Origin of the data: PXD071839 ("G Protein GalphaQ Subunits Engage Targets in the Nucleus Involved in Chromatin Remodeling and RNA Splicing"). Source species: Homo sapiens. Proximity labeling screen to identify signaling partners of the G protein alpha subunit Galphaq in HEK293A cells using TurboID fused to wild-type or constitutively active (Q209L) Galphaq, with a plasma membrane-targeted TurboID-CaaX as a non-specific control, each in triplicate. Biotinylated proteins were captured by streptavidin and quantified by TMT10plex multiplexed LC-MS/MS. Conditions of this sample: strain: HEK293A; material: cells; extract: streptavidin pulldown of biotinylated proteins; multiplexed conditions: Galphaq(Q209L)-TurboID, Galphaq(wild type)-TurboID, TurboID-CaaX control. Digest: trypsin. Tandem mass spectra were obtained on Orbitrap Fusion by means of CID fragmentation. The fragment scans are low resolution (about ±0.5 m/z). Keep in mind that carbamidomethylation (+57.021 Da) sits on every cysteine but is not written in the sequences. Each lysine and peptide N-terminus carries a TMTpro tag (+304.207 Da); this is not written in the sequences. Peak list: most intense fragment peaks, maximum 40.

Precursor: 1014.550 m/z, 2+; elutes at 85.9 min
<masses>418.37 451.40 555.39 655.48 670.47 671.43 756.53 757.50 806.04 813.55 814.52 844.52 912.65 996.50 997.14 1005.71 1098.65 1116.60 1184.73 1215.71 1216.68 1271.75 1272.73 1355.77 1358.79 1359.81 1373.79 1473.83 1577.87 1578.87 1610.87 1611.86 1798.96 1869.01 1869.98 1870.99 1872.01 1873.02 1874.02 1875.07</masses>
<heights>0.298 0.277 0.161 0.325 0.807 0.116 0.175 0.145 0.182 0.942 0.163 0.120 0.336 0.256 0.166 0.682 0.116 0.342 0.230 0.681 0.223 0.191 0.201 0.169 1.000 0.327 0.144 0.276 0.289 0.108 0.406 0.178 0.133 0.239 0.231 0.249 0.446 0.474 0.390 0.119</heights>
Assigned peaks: 451.40 y1 +K; 655.48 y3 +GF; 756.53 y4 +T; 813.55 y5 +G; 912.65 y6 +V; 1184.73 y9 +GSQ; 1271.75 y10 +S; 1358.79 y11 +S; 1473.83 y12 +D; 1610.87 y13 +H; 806.04 y13(2+); 418.37 b1 +L; 555.39 b2 +H; 670.47 b3 +D; 757.50 b4 +S; 844.52 b5 +S; 1116.60 b8 +GSQ; 1215.71 b9 +V; 1272.73 b10 +G; 1373.79 b11 +T; 1577.87 b13 +GF; 1098.65 b8-H2O; 1355.77 b11-H2O; 1005.71 parent-H2O(2+); 671.43 b3 13C; 814.52 y5 13C; 1216.68 b9 13C; 1359.81 y11 13C; 1578.87 b13 13C; 1611.86 y13 13C
Assignment: LHDSSGSQVGTGFK
ID confidence: 0.99
Could also be: none
Modified residues: only the fixed ones; Matched intensity: 78%; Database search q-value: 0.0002; Observed mass: 2027.085 Da; Order not shown by the fragments: G6-Q8, G12-F13